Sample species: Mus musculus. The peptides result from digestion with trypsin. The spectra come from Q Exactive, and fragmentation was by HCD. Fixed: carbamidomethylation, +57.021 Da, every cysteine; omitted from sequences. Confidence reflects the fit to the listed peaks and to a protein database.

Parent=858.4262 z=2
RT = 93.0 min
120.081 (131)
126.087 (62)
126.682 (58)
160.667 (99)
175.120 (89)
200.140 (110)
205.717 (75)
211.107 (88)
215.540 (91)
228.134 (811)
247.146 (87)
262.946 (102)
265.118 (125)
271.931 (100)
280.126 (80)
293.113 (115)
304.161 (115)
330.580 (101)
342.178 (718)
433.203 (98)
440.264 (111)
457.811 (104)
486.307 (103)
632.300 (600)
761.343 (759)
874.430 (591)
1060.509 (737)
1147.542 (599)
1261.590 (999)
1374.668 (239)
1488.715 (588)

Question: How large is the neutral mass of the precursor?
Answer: 1714.838 Da [(m/z − 1.00728) × 2].

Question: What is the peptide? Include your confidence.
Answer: VQNLNSWLEAQEER
P(correct): 99%

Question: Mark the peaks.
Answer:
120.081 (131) n/a
126.087 (62) n/a
126.682 (58) n/a
160.667 (99) n/a
175.120 (89) y1
200.140 (110) a2
205.717 (75) n/a
211.107 (88) b2-NH3
215.540 (91) n/a
228.134 (811) b2
247.146 (87) n/a
262.946 (102) n/a
265.118 (125) n/a
271.931 (100) n/a
280.126 (80) n/a
293.113 (115) n/a
304.161 (115) y2
330.580 (101) n/a
342.178 (718) b3
433.203 (98) y3
440.264 (111) n/a
457.811 (104) n/a
486.307 (103) n/a
632.300 (600) y5
761.343 (759) y6
874.430 (591) y7
1060.509 (737) y8
1147.542 (599) y9
1261.590 (999) y10
1374.668 (239) y11
1488.715 (588) y12

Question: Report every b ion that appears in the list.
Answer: b2 and b3.

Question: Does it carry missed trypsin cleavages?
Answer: None.

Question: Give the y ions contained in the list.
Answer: y1, y2, y3, y5, y6, y7, y8, y9, y10, y11 and y12.